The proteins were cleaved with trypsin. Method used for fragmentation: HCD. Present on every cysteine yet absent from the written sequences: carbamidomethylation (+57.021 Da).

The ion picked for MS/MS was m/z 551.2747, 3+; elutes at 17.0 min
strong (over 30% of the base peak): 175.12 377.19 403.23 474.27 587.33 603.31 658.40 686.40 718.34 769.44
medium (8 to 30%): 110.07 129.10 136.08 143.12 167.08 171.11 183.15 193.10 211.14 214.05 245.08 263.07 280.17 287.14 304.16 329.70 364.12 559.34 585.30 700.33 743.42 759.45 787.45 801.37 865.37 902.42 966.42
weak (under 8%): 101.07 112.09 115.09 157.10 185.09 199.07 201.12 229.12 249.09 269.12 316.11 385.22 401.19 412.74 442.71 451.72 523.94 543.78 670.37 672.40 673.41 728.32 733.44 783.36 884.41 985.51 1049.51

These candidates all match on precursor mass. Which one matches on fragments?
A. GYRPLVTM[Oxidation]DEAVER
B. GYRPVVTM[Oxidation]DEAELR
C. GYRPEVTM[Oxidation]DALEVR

A, which is GYRPLVTM[Oxidation]DEAVER. The b and y ion matches total 13 for A, 2 for B and 4 for C.

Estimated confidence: 99%
Matched peaks: 112.09 = immonium R-NH3, 136.08 = immonium Y, 143.12 = int AV-CO, 171.11 = int AV, 175.12 = y1, 183.15 = int PL-CO, 193.10 = a2, 201.12 = int VT, 211.14 = int PL, 229.12 = int VE, 245.08 = int DE, 249.09 = int TM[Oxidation], 263.07 = int M[Oxidation]D, 287.14 = y2-NH3, 304.16 = y2, 316.11 = int DEA, 364.12 = int TM[Oxidation]D, 377.19 = b3, 385.22 = y3-H2O, 403.23 = y3, 474.27 = y4, 559.34 = a5, 585.30 = y5-H2O, 587.33 = b5, 603.31 = y5, 658.40 = a6, 686.40 = b6, 700.33 = y6-H2O, 718.34 = y6, 759.45 = a7, 769.44 = b7-H2O, 787.45 = b7, 801.37 = y7-CH4SO, 865.37 = y7, 902.42 = y8-CH4SO, 966.42 = y8, 985.51 = b9-CH4SO, 1049.51 = b9